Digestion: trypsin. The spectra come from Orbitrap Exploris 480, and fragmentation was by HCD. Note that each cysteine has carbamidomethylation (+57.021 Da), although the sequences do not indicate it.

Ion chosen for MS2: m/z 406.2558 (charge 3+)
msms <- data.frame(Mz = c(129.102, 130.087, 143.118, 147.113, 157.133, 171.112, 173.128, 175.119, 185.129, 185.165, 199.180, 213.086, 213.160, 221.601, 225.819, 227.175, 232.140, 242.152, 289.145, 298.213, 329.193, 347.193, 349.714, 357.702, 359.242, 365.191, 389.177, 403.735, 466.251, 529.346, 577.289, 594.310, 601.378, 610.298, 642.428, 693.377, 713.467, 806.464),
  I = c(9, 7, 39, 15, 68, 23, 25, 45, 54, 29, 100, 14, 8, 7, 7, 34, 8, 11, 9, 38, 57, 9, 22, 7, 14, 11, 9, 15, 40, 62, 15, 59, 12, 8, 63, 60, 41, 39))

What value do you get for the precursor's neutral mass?
The m/z less the proton mass (1.00728), all multiplied by 3, is 1215.746 Da.

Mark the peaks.
199.180: a2
157.133: int. LA-CO
693.377: y6
594.310: y5
329.193: y3
185.129: int. LA
175.119: y1
466.251: y4
806.464: y7
298.213: b3
227.175: b2
185.165: int. LV-CO
403.735: y7²⁺
577.289: y5-NH3
365.191: int. VQH
347.193: y6²⁺
289.145: y5-NH3²⁺
213.160: int. LV
232.140: y2

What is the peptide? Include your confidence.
{"LLALLVQHPGR": "99%"}
Probably co-isolated: VALGLALR, charge 2, m/z 406.77; its peaks: b2 171.112, y3 359.242, y5 529.346, y6 642.428, y7 713.467